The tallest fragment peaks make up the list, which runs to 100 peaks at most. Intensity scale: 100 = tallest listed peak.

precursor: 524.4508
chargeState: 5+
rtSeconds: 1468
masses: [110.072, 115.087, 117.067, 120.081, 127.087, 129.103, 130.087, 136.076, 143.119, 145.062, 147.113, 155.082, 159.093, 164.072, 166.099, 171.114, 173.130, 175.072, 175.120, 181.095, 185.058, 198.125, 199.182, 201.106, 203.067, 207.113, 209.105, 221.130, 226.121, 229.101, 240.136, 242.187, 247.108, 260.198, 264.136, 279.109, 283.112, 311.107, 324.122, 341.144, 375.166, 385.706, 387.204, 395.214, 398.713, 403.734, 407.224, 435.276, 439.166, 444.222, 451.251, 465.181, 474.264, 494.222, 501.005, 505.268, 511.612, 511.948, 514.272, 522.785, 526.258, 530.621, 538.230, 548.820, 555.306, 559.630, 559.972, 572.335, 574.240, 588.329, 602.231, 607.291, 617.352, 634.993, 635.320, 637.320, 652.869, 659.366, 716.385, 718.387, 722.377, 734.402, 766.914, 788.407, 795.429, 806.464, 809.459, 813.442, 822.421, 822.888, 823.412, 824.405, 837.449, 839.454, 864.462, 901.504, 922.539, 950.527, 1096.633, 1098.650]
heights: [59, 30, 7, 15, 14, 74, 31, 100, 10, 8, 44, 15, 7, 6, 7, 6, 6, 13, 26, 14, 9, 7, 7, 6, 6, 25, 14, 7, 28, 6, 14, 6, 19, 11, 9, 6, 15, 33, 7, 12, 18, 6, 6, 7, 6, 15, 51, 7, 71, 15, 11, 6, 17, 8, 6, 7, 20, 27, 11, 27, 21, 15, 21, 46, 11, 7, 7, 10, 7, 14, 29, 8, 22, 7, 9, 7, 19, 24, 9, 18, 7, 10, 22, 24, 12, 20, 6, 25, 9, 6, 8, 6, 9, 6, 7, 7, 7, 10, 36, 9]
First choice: M[Oxidation]YQYPQDSGPMAHPVRPHSYIK [confident]
Modified residues: oxidation on M1; Molecular formula: C117H172N32O33S2; Share of listed intensity explained: 49%; Bond coverage: 13 of 21; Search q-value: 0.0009
Fragment matches:
110.07 → H immonium
129.10 → y1-H2O
130.09 → y1-NH3
136.08 → Y immonium
147.11 → y1
242.19 → y2-H2O
247.11 → b2-CH4SO
260.20 → y2
283.11 → a2
311.11 → b2
341.14 → int(PQD)
375.17 → b3-CH4SO
439.17 → b3
511.61 → y13^3
511.95 → y13^3 M+1
530.62 → y14^3
538.23 → b4-CH4SO
548.82 → y9^2
559.63 → y15^3
602.23 → b4
617.35 → y10^2
652.87 → y11^2
718.39 → y12^2
766.91 → y13^2
795.43 → y14^2
824.41 → y21^3
1096.63 → y9

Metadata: Digestion: trypsin. Fragmentation mode: HCD.